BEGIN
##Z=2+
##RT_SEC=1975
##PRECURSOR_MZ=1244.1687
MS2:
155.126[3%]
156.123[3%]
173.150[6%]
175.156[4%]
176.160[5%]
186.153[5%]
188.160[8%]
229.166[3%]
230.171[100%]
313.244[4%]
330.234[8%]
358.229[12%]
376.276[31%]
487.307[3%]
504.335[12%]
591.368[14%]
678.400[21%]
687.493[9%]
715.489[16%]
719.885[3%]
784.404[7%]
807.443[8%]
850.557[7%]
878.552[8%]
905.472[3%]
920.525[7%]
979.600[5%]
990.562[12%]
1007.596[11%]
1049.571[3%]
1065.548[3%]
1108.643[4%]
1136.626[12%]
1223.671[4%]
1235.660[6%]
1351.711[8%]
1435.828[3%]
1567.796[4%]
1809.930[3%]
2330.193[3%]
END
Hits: {"(tmt)-QK(tmt)YEESQSELESSQK(tmt)": "99%"}
Mods: a TMT 6/10/11-plex tag on the N-terminus, a TMT 6/10/11-plex tag on K2 and a TMT 6/10/11-plex tag on K15; Matched intensity: 82%; Backbone bonds with an ion: 12 of 14; Precursor neutral mass: 2486.323 Da; Order taken from the database: E5-S6, Q7-S8
Annotated peaks: [(230.171, "tag ion"), (330.234, "a1"), (358.229, "b1"), (376.276, "y1"), (487.307, "y2-NH3"), (504.335, "y2"), (591.368, "y3"), (678.400, "y4"), (687.493, "a2"), (715.489, "b2"), (719.885, "b8++"), (784.404, "b9++"), (807.443, "y5"), (850.557, "a3"), (878.552, "b3"), (905.472, "b11++"), (920.525, "y6"), (979.600, "a4"), (990.562, "b4-NH3"), (1007.596, "b4"), (1049.571, "y7"), (1065.548, "y14++"), (1223.671, "b6"), (1235.660, "precursor-NH3++"), (1567.796, "b9"), (1809.930, "b11")]

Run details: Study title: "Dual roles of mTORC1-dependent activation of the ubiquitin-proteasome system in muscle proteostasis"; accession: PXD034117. Organism: Mus musculus. Digestion was done with trypsin. The instrument was Q Exactive HF.